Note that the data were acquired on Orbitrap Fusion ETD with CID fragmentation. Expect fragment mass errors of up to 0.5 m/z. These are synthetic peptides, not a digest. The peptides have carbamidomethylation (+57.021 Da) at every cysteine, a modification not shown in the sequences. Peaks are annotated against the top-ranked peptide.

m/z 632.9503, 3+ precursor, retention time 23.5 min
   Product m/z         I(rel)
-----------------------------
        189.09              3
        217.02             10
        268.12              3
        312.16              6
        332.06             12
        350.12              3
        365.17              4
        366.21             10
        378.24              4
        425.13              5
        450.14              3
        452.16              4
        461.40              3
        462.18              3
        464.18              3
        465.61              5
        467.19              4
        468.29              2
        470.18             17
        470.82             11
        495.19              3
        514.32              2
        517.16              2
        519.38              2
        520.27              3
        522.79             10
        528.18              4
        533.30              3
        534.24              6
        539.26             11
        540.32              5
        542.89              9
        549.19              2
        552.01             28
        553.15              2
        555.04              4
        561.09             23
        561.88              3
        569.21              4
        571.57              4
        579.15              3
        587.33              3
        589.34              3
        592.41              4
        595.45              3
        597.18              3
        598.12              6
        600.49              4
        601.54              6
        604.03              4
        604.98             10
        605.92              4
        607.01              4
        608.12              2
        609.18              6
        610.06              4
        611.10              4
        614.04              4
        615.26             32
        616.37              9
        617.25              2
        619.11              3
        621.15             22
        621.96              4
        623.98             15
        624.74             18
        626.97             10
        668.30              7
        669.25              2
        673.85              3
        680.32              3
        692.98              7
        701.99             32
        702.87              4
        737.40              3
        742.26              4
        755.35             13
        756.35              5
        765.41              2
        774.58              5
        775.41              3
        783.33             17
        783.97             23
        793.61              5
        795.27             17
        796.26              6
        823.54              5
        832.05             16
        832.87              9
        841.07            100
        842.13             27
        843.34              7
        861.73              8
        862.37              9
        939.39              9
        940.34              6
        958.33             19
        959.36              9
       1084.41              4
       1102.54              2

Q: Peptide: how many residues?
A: The peptide is 16 residues long.

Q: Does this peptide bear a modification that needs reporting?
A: No, there is none to report.

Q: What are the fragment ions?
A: 312.16 -> y2+ +HR; 425.13 -> y3+ +L; 539.26 -> y4+ +N; 668.30 -> y5+ +E; 755.35 -> y6+ +S; 939.39 -> y8+ +PS; 470.18 -> y8++; 1102.54 -> y9+ +Y; 701.99 -> y12++ +GKD; 783.33 -> y13++ +Y; 522.79 -> y13+++; 841.07 -> y14++ +D; 561.09 -> y14+++; 217.02 -> b2+ +SE; 332.06 -> b3+ +D; 495.19 -> b4+ +Y; 680.32 -> b6+ +GK; 795.27 -> b7+ +D; 958.33 -> b8+ +Y; 528.18 -> b9++ +P; 615.26 -> b11++ +SS; 542.89 -> y9-H2O++; 832.05 -> y14-H2O++; 552.01 -> y9++ or b5+; 626.97 -> precursor-H2O+++; 540.32 -> y4+ 13C; 669.25 -> y5+ 13C; 756.35 -> y6+ 13C; 796.26 -> b7+ 13C; 959.36 -> b8+ 13C

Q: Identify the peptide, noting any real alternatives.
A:
  SEDYGKDYPSSENLHR (prob. 99%)

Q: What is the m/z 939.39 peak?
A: Assignment for m/z 939.39: y8+, i.e. the last 8 residues (PSSENLHR), charge 1+.

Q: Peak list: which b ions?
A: b2, b3, b4, b6, b7, b8, b9 and b11.

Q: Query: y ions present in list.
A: y2, y3, y4, y5, y6, y8, y9, y12, y13 and y14.